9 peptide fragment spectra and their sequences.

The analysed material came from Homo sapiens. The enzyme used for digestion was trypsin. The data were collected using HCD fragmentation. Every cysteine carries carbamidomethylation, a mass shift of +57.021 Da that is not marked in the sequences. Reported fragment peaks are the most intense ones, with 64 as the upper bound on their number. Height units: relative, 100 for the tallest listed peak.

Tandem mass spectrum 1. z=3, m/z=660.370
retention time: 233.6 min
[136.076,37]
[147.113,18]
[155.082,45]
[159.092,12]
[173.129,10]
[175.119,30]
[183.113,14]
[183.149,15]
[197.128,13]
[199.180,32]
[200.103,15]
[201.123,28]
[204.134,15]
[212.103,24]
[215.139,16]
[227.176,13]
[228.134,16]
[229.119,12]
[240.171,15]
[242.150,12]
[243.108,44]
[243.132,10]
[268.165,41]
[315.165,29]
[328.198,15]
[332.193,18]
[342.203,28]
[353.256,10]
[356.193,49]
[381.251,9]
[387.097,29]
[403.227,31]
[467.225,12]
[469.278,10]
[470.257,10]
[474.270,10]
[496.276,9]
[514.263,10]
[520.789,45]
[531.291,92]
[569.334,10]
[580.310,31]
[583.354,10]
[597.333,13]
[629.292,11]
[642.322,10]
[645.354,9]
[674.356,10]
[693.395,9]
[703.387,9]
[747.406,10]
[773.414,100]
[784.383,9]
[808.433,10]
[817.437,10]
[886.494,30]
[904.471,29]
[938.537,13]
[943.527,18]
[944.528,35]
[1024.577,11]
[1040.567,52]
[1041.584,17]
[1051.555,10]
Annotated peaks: 147.113 -> y1, 155.082 -> internal-PG, 199.180 -> internal-LL-CO, 200.103 -> internal-AQ, 201.123 -> internal-LD-CO, 204.134 -> y2, 215.139 -> internal-IE-CO, 227.176 -> internal-LL, 228.134 -> internal-NI, 229.119 -> internal-LD, 242.150 -> internal-IQ, 243.108 -> b3, 243.132 -> internal-IE, 268.165 -> internal-LPG, 315.165 -> y3-NH3, 328.198 -> a4, 332.193 -> y3, 342.203 -> internal-LLD, 356.193 -> b4, 381.251 -> internal-LPGI, 403.227 -> y4, 467.225 -> b5-NH3, 469.278 -> internal-NIQL, 470.257 -> internal-QLLD, 474.270 -> y5, 514.263 -> y6-NH3, 520.789 -> y11(2+), 531.291 -> y6, 580.310 -> b6-NH3, 597.333 -> b6, 642.322 -> y7-H2O, 693.395 -> b7-NH3, 773.414 -> y8, 808.433 -> b8-NH3, 886.494 -> y9, 938.537 -> b9, 943.527 -> y10, 944.528 -> y10 13C, 1040.567 -> y11
Best match: GANIQLLDLPGIIEGAAQGK isolated at M+1
Probability: 0.90
Theoretical neutral mass: 1977.0895 Da; Cleavages seen: 13 of 19; Protein match: Developmentally-regulated GTP-binding protein 2 (DRG2, P55039); Precursor neutral mass: 1978.088 Da (M+1 peak)

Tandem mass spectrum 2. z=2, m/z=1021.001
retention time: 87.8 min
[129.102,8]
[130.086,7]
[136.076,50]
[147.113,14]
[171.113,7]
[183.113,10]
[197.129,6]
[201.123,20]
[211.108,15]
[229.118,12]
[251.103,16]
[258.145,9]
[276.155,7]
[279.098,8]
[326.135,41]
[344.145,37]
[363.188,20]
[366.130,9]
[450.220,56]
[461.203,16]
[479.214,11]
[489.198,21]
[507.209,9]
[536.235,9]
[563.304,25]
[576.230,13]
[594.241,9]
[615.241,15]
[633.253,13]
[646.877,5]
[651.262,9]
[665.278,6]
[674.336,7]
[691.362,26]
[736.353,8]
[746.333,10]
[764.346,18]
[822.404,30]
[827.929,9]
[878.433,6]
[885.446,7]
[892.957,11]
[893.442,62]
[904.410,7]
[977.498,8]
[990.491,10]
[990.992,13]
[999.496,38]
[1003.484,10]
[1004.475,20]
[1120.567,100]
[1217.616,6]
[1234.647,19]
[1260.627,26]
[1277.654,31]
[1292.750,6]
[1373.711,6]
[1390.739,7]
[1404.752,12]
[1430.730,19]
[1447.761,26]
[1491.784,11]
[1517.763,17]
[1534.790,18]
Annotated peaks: 129.102 -> y1-H2O, 130.086 -> y1-NH3, 136.076 -> Y immonium, 147.113 -> y1, 171.113 -> internal-GL, 201.123 -> a2, 211.108 -> b2-H2O, 229.118 -> b2, 251.103 -> internal-YS, 258.145 -> y2-H2O, 276.155 -> y2, 279.098 -> internal-DY, 326.135 -> b3-H2O, 344.145 -> b3, 363.188 -> y3, 366.130 -> internal-DYS, 450.220 -> y4, 479.214 -> a4, 489.198 -> b4-H2O, 507.209 -> b4, 563.304 -> y5, 576.230 -> b5-H2O, 594.241 -> b5, 633.253 -> b6-H2O, 651.262 -> b6, 674.336 -> y6-NH3, 691.362 -> y6, 736.353 -> a7, 746.333 -> b7-H2O, 764.346 -> b7, 822.404 -> y7, 893.442 -> y8, 904.410 -> b8-NH3, 1004.475 -> y9-NH3, 1120.567 -> y10, 1260.627 -> y11-NH3, 1277.654 -> y11, 1373.711 -> y12-NH3, 1390.739 -> y12, 1430.730 -> y13-NH3, 1447.761 -> y13, 1517.763 -> y14-NH3, 1534.790 -> y14
Best match: EVDYSGLR(+0.98)VQAMQISSEK
Probability: 0.99
Theoretical neutral mass: 2039.9834 Da; Cleavages seen: 15 of 17; Protein match: Protein CDV3 homolog (CDV3, Q9UKY7); Precursor neutral mass: 2039.987 Da

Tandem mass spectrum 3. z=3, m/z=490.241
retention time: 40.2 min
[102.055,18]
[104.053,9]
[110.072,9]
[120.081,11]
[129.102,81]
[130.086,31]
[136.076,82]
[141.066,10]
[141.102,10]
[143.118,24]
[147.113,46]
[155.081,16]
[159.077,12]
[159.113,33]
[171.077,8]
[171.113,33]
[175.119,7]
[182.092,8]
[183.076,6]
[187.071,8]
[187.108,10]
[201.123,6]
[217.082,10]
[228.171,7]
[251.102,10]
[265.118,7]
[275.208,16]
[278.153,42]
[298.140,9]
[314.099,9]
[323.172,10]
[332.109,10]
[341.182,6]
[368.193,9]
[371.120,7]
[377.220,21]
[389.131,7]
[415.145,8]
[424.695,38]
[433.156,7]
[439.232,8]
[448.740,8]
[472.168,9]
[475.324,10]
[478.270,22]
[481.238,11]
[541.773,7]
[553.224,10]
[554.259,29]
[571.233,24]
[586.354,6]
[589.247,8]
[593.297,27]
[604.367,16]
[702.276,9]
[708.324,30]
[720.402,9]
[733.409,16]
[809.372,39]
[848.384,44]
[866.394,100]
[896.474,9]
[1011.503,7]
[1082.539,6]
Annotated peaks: 102.055 -> E immonium, 129.102 -> y1-H2O, 130.086 -> y1-NH3, 136.076 -> Y immonium, 147.113 -> y1, 182.092 -> b2-H2O, 183.076 -> b2-NH3, 275.208 -> y2, 368.193 -> b4-H2O, 439.232 -> b5-H2O, 448.740 -> y7(2+), 475.324 -> y4, 541.773 -> y9(2+), 554.259 -> b6-H2O, 586.354 -> y5-H2O, 604.367 -> y5, 733.409 -> y6, 896.474 -> y7, 1011.503 -> y8, 1082.539 -> y9
Best match: QASVADYEETVKK isolated at M+1
Probability: 0.90
Theoretical neutral mass: 1466.7253 Da; Cleavages seen: 8 of 12; Protein match: Alpha-aminoadipic semialdehyde dehydrogenase (ALDH7A1, P49419); Precursor neutral mass: 1467.701 Da (M+1 peak)

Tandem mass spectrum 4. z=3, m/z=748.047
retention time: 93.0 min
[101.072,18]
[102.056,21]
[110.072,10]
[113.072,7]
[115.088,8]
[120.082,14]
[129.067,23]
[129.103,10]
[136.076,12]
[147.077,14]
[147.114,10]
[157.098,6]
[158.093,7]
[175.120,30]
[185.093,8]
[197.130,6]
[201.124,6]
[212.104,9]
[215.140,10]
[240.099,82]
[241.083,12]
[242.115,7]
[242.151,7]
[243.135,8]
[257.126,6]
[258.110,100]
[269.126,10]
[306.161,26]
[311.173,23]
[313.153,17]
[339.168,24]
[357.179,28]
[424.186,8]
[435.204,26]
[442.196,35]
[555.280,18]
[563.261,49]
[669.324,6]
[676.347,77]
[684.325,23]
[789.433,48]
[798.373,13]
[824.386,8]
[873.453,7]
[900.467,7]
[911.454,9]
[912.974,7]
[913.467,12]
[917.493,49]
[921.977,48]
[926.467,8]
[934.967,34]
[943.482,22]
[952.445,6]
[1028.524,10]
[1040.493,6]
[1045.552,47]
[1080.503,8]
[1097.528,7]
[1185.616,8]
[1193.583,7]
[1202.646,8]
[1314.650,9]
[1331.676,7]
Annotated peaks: 101.072 -> Q immonium, 102.056 -> a1, 129.067 -> internal-GA, 157.098 -> internal-PS-CO, 158.093 -> y1-NH3, 175.120 -> y1, 185.093 -> internal-PS, 197.130 -> internal-VP, 215.140 -> internal-EL-CO, 240.099 -> b2-H2O, 241.083 -> b2-NH3, 242.115 -> internal-PSG, 242.151 -> internal-QI, 243.135 -> internal-EL, 257.126 -> internal-QQ, 258.110 -> b2, 306.161 -> y2, 313.153 -> internal-PSGA, 339.168 -> b3-H2O, 357.179 -> b3, 435.204 -> y3, 442.196 -> internal-PSGAE, 555.280 -> internal-PSGAEL, 563.261 -> y4, 669.324 -> b7, 676.347 -> y5, 789.433 -> y6, 798.373 -> b8, 900.467 -> y7-NH3, 911.454 -> b9, 917.493 -> y7, 934.967 -> y16-NH3(2+), 943.482 -> y16(2+), 1028.524 -> y8-NH3, 1040.493 -> b10, 1045.552 -> y8, 1185.616 -> y9-NH3, 1202.646 -> y9, 1314.650 -> y10-NH3, 1331.676 -> y10
Best match: EQVPSGAELER(+0.98)QQILQEMR
Probability: 0.99
Theoretical neutral mass: 2241.1059 Da; Cleavages seen: 14 of 18; Protein match: LIM domain only protein 7 (LMO7, Q8WWI1); Precursor neutral mass: 2241.119 Da

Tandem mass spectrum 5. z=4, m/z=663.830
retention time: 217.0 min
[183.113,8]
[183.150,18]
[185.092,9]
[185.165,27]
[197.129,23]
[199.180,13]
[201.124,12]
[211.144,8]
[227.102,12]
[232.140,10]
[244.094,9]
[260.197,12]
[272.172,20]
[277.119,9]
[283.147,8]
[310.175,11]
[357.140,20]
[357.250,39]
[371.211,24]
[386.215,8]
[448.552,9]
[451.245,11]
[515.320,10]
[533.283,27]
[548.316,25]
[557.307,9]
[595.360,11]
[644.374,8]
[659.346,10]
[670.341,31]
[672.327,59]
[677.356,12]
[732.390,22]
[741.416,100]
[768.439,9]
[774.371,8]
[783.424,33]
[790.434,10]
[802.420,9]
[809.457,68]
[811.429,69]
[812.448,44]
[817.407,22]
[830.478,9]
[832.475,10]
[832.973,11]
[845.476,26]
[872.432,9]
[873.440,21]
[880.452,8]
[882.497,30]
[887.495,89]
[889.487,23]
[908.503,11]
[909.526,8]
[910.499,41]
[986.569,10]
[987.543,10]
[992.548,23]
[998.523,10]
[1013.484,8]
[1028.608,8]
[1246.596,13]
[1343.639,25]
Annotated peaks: 272.172 -> y2, 357.140 -> internal-DPGS, 386.215 -> y3, 448.552 -> y12(3+), 451.245 -> b3, 533.283 -> y4, 670.341 -> y5, 672.327 -> y12(2+), 811.429 -> b6, 817.407 -> y6, 882.497 -> a7, 910.499 -> b7, 992.548 -> b8-NH3, 1246.596 -> y11, 1343.639 -> y12
Best match: RFFVNFVVGQDPGSDVAFHFNPR
Probability: 0.90
Theoretical neutral mass: 2651.3033 Da; Cleavages seen: 10 of 22; Protein match: Galectin-4 (LGALS4, P56470); Precursor neutral mass: 2651.291 Da

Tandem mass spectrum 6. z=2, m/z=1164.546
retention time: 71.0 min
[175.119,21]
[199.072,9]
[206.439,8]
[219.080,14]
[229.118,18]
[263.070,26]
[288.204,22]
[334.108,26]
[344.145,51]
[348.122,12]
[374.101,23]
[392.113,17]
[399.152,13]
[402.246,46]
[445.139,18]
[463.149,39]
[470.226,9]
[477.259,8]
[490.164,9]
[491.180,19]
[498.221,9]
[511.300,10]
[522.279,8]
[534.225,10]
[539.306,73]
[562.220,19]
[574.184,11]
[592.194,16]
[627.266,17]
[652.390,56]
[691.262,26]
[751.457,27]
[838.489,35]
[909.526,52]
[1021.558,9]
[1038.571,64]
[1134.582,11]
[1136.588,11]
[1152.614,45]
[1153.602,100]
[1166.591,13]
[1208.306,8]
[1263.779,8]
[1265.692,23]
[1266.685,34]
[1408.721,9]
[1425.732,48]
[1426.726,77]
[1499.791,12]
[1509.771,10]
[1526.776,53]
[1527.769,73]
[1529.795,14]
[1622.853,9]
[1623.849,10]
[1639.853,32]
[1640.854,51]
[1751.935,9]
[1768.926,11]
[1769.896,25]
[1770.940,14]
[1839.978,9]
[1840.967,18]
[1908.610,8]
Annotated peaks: 175.119 -> y1, 288.204 -> y2, 402.246 -> y3, 522.279 -> y4-NH3, 539.306 -> y4, 652.390 -> y5, 751.457 -> y6, 838.489 -> y7, 909.526 -> y8, 1038.571 -> y9, 1152.614 -> y10, 1265.692 -> y11, 1266.685 -> y11 13C, 1425.732 -> y12, 1426.726 -> y12 13C, 1526.776 -> y13, 1527.769 -> y13 13C, 1639.853 -> y14, 1640.854 -> y14 13C
Best match: (+42.01)-AEDMAELTCLNEASVLHNLR
Probability: 0.90
Theoretical neutral mass: 2327.0886 Da; Cleavages seen: 14 of 19; Protein match: Myosin-14 (MYH14, Q7Z406); Precursor neutral mass: 2327.077 Da

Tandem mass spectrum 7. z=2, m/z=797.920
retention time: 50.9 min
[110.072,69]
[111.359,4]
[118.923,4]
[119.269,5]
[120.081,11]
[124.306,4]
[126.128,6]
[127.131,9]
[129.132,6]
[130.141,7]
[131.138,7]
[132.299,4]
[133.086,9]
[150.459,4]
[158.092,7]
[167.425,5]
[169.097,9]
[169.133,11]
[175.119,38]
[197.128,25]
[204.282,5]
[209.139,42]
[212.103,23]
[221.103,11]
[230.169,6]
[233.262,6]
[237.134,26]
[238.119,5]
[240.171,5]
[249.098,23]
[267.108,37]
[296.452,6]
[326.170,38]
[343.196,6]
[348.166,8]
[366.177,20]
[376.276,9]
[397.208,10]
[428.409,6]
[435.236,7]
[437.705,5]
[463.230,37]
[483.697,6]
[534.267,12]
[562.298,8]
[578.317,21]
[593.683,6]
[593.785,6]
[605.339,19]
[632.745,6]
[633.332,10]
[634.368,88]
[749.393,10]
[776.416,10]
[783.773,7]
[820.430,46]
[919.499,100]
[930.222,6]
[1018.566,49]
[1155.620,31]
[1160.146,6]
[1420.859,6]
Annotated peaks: 110.072 -> H immonium, 120.081 -> F immonium, 158.092 -> y1-NH3, 169.133 -> internal-PV-CO, 175.119 -> y1, 197.128 -> internal-PV, 209.139 -> internal-HV-CO, 212.103 -> b2, 237.134 -> internal-HV, 249.098 -> internal-EH-H2O, 267.108 -> internal-EH, 326.170 -> internal-PVE, 348.166 -> internal-VEH-H2O, 366.177 -> internal-VEH, 463.230 -> internal-PVEH, 562.298 -> internal-PVEHV, 578.317 -> y11(2+), 634.368 -> y6, 749.393 -> y7, 820.430 -> y8, 919.499 -> y9, 1018.566 -> y10, 1155.620 -> y11
Best match: (+43.01)-APVEHVVADAGAFLR
Probability: 0.99
Theoretical neutral mass: 1593.8263 Da; Cleavages seen: 8 of 14; Protein match: RNA-binding protein NOB1 (NOB1, Q9ULX3); Precursor neutral mass: 1593.825 Da

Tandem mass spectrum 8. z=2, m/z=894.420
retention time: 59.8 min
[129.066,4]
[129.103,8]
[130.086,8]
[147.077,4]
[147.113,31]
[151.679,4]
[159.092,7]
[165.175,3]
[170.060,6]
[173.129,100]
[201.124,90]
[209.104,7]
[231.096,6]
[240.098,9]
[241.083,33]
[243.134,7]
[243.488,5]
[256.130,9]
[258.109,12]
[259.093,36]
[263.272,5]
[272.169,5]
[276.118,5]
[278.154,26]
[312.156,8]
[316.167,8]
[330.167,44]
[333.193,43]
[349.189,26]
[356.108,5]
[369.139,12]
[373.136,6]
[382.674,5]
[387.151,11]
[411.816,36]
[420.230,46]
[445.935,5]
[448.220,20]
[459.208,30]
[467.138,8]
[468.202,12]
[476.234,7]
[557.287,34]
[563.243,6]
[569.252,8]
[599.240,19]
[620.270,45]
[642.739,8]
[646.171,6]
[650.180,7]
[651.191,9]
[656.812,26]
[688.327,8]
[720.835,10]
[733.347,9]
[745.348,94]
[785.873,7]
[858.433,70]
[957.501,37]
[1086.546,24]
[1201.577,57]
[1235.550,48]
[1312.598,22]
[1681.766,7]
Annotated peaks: 129.103 -> y1-H2O, 130.086 -> y1-NH3, 147.113 -> y1, 173.129 -> a2, 201.124 -> b2, 209.104 -> internal-HA, 231.096 -> internal-EE-CO, 240.098 -> internal-EQ-H2O, 241.083 -> internal-EE-H2O, 243.134 -> internal-LE, 258.109 -> internal-EQ, 259.093 -> internal-EE, 278.154 -> y2, 312.156 -> b3-H2O, 330.167 -> b3, 349.189 -> y3, 369.139 -> internal-EEQ-H2O, 373.136 -> internal-EQN(+0.98), 387.151 -> internal-EEQ, 420.230 -> y4, 459.208 -> b4, 557.287 -> y5, 569.252 -> b5-H2O, 656.812 -> y12-NH3(2+), 688.327 -> y6, 720.835 -> y13-H2O(2+), 745.348 -> y7, 858.433 -> y8, 957.501 -> y9, 1086.546 -> y10, 1201.577 -> y11, 1312.598 -> y12-NH3
Best match: SLEEQN(+0.98)EVIGMHAAMK
Probability: 0.99
Theoretical neutral mass: 1786.8230 Da; Cleavages seen: 14 of 15; Protein match: Protein adenylyltransferase FICD (FICD, Q9BVA6); Precursor neutral mass: 1786.825 Da

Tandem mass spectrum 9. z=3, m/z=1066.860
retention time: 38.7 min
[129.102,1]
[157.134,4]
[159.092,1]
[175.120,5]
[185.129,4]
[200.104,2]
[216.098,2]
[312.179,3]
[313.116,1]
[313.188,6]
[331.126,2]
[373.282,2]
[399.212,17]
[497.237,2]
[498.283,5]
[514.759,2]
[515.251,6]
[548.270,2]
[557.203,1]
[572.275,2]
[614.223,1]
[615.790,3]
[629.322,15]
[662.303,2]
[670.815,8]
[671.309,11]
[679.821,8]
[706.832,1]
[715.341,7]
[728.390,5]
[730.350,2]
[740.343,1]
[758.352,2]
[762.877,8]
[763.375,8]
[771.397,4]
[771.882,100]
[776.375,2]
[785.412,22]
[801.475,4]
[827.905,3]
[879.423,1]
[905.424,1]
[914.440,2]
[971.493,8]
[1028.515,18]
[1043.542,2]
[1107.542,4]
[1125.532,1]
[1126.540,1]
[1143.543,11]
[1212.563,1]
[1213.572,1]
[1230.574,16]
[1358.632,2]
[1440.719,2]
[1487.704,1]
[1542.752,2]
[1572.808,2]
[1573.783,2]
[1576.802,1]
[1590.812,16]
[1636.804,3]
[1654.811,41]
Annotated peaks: 159.092 -> W immonium, 175.120 -> y1, 312.179 -> y2, 313.188 -> internal-IQA, 399.212 -> y3, 498.283 -> y4, 514.759 -> y9(2+), 629.322 -> y5, 670.815 -> y12-NH3(2+), 728.390 -> y6, 762.877 -> y14-NH3(2+), 763.375 -> y14-NH3(2+) 13C, 785.412 -> y7, 971.493 -> y8, 1028.515 -> y9, 1125.532 -> y10-NH3, 1126.540 -> y10-NH3 13C, 1212.563 -> y11-NH3, 1213.572 -> y11-NH3 13C
Best match: (+42.01)-VNQIGSVTESIQACKLAQSNGWGVMVSHR
Probability: 0.90
Theoretical neutral mass: 3197.5710 Da; Cleavages seen: 9 of 28; Protein match: Beta-enolase (ENO3, P13929); Precursor neutral mass: 3197.558 Da